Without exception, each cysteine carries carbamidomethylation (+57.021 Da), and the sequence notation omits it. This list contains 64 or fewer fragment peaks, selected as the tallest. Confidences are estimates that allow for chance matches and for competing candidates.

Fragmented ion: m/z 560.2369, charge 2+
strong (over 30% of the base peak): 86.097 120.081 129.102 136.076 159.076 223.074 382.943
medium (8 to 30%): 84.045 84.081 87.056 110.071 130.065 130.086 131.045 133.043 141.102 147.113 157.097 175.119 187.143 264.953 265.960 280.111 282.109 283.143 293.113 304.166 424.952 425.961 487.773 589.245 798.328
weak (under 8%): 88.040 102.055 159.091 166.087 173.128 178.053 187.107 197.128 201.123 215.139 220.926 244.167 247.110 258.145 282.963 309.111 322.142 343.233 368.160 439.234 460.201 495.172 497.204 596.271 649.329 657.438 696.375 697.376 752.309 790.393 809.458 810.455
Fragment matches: imm. E-H2O (84.045), imm. D (88.040), imm. E (102.055), imm. F (120.081), a2 (129.102), imm. Y (136.076), b2 (157.097), y2-CH4SO (159.076), y2 (223.074), y3-CH4SO (258.145), b3 (304.166), y3 (322.142), int GFY (368.160), y5-CH4SO (460.201), int YESD (495.172), int GFYE (497.204), y6-CH4SO (589.245), b5 (596.271), y7-CH4SO (752.309), b7 (798.328)
Peptide call: VGFYESDVM[Oxidation]G, confident, 99%
Mods: oxidation on M9
Calculated monoisotopic mass: 1118.4590 Da
Cleavages seen: 5 of 9
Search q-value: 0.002
From protein: Alpha-2-macroglobulin (A2M, P01023)
Position in protein: 705-714
Neutral mass: 1118.459 Da
Cleavage: one end was not made by the enzyme

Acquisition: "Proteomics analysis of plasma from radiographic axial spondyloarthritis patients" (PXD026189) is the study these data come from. Species sampled: Homo sapiens. Conditions of this sample: material: depleted plasma; treatment: adalimumab; clinical group: axial spondyloarthritis, non-responder. Digestion enzyme: trypsin. Spectrometer: Q Exactive HF.